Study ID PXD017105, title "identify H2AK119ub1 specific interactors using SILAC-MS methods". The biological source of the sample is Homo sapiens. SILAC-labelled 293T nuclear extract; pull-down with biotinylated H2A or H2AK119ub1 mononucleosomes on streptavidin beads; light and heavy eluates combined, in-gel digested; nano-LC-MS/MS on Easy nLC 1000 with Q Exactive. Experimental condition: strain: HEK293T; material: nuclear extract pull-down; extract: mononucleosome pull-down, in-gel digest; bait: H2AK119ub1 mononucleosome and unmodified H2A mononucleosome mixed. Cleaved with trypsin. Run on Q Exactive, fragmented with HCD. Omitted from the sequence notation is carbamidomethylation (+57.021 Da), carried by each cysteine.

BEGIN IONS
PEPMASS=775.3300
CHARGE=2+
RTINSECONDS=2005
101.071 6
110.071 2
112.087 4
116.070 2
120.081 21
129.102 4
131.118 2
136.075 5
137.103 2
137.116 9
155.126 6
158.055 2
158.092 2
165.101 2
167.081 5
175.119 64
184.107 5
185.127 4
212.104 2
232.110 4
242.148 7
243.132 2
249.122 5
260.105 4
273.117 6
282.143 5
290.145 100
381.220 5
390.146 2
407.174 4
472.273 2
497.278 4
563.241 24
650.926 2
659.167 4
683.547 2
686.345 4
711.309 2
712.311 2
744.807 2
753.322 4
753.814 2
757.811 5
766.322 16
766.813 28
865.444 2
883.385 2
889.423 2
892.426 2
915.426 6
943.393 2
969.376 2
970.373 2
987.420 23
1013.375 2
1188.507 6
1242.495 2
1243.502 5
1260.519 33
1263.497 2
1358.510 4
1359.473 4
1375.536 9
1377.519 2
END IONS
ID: QMFLTQTDTGDDR with a sodium ion in place of a proton (+21.982 Da) (unlocalised)
How sure: very likely, 90%
Other possibilities: -
Organism: Homo sapiens
Interpreted peaks:
mz,ion
101.07,a1
112.09,imm R-NH3
120.08,imm F
158.09,y1-NH3
175.12,y1
232.11,a2
260.11,b2
273.12,y2-NH3
290.15,y2
390.15,b3-NH3
407.17,b3
563.24,y5
766.32,parent-H2O++
766.81,parent-NH3++
987.42,b8
1013.38,y9-NH3
1242.50,b11-H2O
1260.52,b11
1358.51,b12-NH3
1375.54,b12